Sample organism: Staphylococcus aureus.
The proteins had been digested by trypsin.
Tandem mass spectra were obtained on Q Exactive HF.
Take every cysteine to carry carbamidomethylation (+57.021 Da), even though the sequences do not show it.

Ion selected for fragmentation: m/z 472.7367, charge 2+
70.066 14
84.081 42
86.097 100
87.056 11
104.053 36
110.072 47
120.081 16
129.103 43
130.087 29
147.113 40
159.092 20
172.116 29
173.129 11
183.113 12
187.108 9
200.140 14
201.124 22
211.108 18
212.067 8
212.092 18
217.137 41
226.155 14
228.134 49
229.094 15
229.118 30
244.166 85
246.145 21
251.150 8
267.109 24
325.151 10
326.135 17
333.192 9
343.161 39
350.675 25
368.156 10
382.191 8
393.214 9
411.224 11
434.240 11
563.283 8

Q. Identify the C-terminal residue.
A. K (lysine).

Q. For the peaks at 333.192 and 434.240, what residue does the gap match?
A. The spacing comes out at 101.048. That corresponds to threonine (T), residue mass 101.048.

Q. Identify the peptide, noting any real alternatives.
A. MLHETWK - almost certain

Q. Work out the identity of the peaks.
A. y1 at 147.113; y2 at 333.192; y3 at 434.240; y4 at 563.283; y5++ at 350.675; b3 at 382.191; y1-H2O at 129.103; y1-NH3 at 130.087; a2 at 217.137; int(HET) at 368.156; imm. K-NH3 at 84.081; imm. L/I at 86.097; imm. M at 104.053; imm. H at 110.072; imm. W at 159.092

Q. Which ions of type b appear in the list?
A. b3.

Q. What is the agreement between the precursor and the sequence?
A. By calculation the m/z is 472.7366, which means an error of +0.3 ppm.

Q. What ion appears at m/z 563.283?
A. m/z 563.283, ion y4, the last 4 residues (ETWK), charge 1+.